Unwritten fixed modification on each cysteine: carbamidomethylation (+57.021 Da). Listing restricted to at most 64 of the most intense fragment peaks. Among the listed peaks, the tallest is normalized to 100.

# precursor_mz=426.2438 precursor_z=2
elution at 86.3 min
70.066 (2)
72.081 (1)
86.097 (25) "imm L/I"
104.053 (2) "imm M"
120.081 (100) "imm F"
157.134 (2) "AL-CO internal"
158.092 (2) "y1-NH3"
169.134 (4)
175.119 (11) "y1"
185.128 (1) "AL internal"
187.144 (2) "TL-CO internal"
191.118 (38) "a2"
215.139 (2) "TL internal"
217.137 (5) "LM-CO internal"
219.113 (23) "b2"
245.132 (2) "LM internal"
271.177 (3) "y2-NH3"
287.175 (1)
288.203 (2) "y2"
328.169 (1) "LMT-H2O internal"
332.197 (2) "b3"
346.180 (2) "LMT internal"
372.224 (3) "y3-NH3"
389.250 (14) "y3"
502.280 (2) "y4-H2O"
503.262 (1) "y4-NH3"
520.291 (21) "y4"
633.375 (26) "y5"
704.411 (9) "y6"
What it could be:
  FALMTLR: 99%
Calculated monoisotopic mass: 850.4735 Da
Mass error: -0.5 ppm
Intensity explained: 97%
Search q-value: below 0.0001

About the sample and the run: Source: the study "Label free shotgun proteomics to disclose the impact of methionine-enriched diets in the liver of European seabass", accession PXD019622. This one is from Dicentrarchus labrax. Sample conditions: material: liver; time: 85 days of feeding. The protein sample was treated with trypsin for digestion. The data come from Q Exactive.